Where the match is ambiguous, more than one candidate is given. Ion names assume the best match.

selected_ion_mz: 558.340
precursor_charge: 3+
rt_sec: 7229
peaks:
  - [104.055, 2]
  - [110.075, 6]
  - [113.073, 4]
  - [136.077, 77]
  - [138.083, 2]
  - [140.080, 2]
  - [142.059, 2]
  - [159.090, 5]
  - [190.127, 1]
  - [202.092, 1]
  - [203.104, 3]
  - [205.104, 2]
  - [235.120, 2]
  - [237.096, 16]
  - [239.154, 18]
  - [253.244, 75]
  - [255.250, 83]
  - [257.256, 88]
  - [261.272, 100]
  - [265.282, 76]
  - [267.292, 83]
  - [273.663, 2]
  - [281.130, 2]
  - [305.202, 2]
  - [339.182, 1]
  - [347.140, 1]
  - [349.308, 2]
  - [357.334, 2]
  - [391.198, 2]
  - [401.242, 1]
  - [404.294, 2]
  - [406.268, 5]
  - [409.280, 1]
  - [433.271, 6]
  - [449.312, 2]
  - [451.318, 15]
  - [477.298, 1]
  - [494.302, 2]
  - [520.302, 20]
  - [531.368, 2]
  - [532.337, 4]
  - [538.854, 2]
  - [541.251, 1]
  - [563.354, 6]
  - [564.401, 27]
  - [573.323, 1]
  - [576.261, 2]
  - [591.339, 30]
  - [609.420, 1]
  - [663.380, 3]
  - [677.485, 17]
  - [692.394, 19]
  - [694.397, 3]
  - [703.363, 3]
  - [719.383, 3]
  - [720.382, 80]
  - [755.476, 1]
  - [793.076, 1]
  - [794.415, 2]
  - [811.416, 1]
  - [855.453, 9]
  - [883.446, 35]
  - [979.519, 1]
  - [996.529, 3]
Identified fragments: [(451.318, "y1"), (564.401, "y2"), (677.485, "y3"), (520.302, "b2"), (591.339, "b3"), (720.382, "b4"), (883.446, "b5"), (996.529, "b6"), (855.453, "a5"), (136.077, "immonium Y")]
Likeliest peptide: [+304.2071]-TNAEYLLLK[+304.2071]
Assignment confidence: 0.99
PTMs: a TMTpro tag on the N-terminus and a TMTpro tag on K9 | Molecular formula: C65[13C]14H131N13[15N]4O21 | Monoisotopic mass: 1672.0057 Da | Matched intensity: 32% | Neutral mass: 1671.998 Da

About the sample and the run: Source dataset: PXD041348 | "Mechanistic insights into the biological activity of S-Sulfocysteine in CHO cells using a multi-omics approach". Sample organism: Cricetulus griseus. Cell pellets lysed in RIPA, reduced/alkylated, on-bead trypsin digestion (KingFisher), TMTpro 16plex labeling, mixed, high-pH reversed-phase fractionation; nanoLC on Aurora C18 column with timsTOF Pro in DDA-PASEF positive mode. Recorded for this sample: run type: fraction series; strain: CHO-K1 GS; material: cells; extract: tryptic peptides, high pH reversed-phase fraction; fraction: fraction 3. Peptides were generated by digestion with trypsin. Data were collected on timsTOF Pro.